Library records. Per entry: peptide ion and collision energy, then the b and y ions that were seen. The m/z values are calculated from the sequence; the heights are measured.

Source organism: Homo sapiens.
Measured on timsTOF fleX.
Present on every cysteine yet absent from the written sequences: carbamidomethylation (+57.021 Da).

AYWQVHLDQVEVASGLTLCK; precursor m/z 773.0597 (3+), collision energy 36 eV
785.373 / 41 (b6)
849.450 / 41 (y8)
898.457 / 11 (b7)
948.518 / 94 (y9)
948.996 / 22 (y17(2+))
949.476 / 45 (b17(2+))
1013.484 / 35 (b8)
1042.036 / 100 (y18(2+))
1077.561 / 21 (y10)
1123.567 / 22 (y19(2+))
1141.542 / 37 (b9)
1240.611 / 10 (b10)

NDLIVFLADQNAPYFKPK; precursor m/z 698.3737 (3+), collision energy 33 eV
819.438 / 54 (y14(2+))
850.482 / 89 (y7)
875.980 / 24 (y15(2+))
932.522 / 100 (y16(2+))
964.525 / 54 (y8)
1001.530 / 47 (b9)

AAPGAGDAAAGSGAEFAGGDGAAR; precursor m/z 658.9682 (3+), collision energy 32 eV
539.749 / 14 (y12(2+))
603.284 / 49 (y7)
611.278 / 83 (b8)
674.322 / 18 (y8)
682.315 / 31 (b9)
753.353 / 28 (b10)
804.356 / 68 (y19(2+))
821.390 / 28 (y9)
897.406 / 57 (b12)
916.912 / 90 (y22(2+))
950.433 / 79 (y10)
952.430 / 40 (y23(2+))
954.428 / 100 (b13)
1021.470 / 33 (y11)
1025.465 / 89 (b14)
1078.491 / 47 (y12)
1154.507 / 79 (b15)

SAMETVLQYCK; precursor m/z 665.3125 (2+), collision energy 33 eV
810.418 / 34 (y6)
911.466 / 29 (y7)
1023.482 / 33 (b9)
1040.508 / 100 (y8)
1171.549 / 36 (y9)

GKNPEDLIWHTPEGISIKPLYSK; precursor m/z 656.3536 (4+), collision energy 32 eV
716.906 / 10 (y13(2+))
878.475 / 100 (y15(2+))
887.942 / 27 (b16(2+))
935.017 / 26 (y16(2+))
935.556 / 11 (y8)
991.559 / 11 (y17(2+))
1053.536 / 67 (b9)
1113.599 / 44 (b20(2+))

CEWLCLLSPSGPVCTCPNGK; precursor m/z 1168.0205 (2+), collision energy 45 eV
935.407 / 70 (y8)
975.443 / 52 (b7)
1032.460 / 30 (y9)
1062.475 / 55 (b8)
1089.482 / 48 (y10)
1159.527 / 35 (b9)
1273.566 / 100 (y12)

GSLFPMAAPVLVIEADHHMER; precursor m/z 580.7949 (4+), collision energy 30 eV
775.381 / 100 (b8)
844.433 / 17 (y15(2+))
909.953 / 61 (y16(2+))
971.502 / 19 (b10)
1024.427 / 92 (y8)
1137.511 / 46 (y9)

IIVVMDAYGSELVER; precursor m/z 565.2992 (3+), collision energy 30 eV
671.380 / 65 (b6)
734.361 / 48 (y13(2+))
742.417 / 60 (b7)
789.410 / 36 (y7)
952.473 / 73 (y8)
962.502 / 94 (b9)
1023.511 / 78 (y9)
1049.534 / 57 (b10)
1138.537 / 100 (y10)

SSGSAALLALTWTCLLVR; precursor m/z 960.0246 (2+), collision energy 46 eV
871.488 / 100 (b10)
947.513 / 68 (y7)
972.536 / 39 (b11)
1048.561 / 46 (y8)
1161.645 / 79 (y9)

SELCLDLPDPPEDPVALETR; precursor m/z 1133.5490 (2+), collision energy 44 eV
718.308 / 85 (b6)
831.392 / 45 (b7)
928.444 / 39 (b8)
1029.521 / 100 (y9)
1043.471 / 15 (b9)
1126.574 / 15 (y10)

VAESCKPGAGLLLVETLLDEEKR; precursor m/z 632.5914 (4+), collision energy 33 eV
676.326 / 21 (y5)
900.424 / 34 (b9)
902.494 / 51 (y7)
927.023 / 100 (y17(2+))
957.446 / 43 (b10)
991.070 / 87 (y18(2+))
1003.542 / 81 (y8)
1070.530 / 31 (b11)
1071.085 / 91 (y19(2+))
1114.601 / 62 (y20(2+))
1132.584 / 41 (y9)